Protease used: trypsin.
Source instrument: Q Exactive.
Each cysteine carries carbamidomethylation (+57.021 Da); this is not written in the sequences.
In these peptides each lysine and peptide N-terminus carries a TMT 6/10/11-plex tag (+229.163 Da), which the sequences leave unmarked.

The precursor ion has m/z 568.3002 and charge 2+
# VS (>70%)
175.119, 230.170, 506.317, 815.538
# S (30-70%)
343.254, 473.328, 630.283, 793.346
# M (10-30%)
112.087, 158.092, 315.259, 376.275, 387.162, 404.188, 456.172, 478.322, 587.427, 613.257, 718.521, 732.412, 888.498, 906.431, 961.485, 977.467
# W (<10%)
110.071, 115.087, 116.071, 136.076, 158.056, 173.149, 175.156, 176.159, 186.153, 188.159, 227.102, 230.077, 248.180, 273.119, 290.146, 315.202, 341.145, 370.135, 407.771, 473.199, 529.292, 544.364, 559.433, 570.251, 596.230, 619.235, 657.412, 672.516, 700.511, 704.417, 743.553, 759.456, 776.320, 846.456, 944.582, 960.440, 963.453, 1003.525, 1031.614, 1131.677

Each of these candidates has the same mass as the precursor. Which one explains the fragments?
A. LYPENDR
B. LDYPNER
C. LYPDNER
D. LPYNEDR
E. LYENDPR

Candidate A.

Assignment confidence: 0.99
Interpreted peaks: 175.12 y1 | 290.15 y2 | 404.19 y3 | 630.28 y5 | 793.35 y6 | 343.25 b1 | 506.32 b2 | 732.41 b4 | 846.46 b5 | 961.49 b6 | 158.09 y1-NH3 | 273.12 y2-NH3 | 387.16 y3-NH3 | 613.26 y5-NH3 | 776.32 y6-NH3 | 315.26 a1 | 478.32 a2 | 704.42 a4 | 227.10 int PE | 230.08 int ND | 341.15 int PEN | 456.17 int PEND | 112.09 R-NH3 immonium | 136.08 Y immonium | 230.17 intact tag